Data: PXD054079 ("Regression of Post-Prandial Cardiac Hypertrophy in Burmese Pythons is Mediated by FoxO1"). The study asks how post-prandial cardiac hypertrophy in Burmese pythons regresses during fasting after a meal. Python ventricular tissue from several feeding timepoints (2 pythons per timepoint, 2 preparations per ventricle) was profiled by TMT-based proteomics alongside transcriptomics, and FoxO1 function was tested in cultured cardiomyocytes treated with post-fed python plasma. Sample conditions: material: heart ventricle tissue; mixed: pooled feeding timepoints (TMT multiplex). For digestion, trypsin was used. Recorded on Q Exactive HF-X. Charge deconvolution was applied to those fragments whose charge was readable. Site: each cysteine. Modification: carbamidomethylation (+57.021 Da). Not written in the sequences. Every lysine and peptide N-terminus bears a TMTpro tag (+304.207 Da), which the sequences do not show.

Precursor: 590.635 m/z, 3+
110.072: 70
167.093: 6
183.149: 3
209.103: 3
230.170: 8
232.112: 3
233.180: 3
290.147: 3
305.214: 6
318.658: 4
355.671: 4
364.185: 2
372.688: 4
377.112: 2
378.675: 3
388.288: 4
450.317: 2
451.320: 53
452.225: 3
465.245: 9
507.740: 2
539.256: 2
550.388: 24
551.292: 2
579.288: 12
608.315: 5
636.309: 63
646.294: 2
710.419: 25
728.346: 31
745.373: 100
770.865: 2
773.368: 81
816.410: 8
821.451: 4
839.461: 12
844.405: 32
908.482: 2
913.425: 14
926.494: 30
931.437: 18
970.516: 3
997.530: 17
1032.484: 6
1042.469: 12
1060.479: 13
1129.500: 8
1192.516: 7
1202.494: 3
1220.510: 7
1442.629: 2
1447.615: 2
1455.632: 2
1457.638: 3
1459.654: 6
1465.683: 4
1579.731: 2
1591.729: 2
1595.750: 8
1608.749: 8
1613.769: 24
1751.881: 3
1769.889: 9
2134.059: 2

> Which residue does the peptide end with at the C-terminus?
Lysine, symbol K.

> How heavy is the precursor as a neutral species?
Take the m/z, subtract 1.00728, multiply what remains by 3, and you get 1768.883 Da.

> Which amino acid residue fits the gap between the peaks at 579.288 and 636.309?
The gap equals 57.021 and corresponds to glycine (G), which has a residue mass of 57.021.

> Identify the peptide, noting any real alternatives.
CNGHASECVK [99%]

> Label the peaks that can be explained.
745.373 is a4 | 773.368 is b4 | 110.072 is immonium H | 636.309 is b3 | 451.320 is y1 | 844.405 is b5 | 926.494 is y5 | 710.419 is y3 | 550.388 is y2 | 931.437 is b6 | 997.530 is y6 | 913.425 is b6-H2O | 1060.479 is b7 | 1042.469 is b7-H2O | 839.461 is y4 | 579.288 is b2 | 1769.889 is prec | 465.245 is b1 | 816.410 is a5 | 1220.510 is b8 | 1192.516 is a8 | 305.214 is cleaved tag | 1032.484 is a7 | 608.315 is a3 | 821.451 is y4-H2O | 378.675 is b4-NH3^2 | 209.103 is int HA | 1202.494 is b8-H2O | 377.112 is int SEC | 551.292 is a2 | 908.482 is y5-H2O

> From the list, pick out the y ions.
y1, y2, y3, y4, y5 and y6.

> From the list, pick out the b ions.
b1, b2, b3, b4, b5, b6, b7 and b8.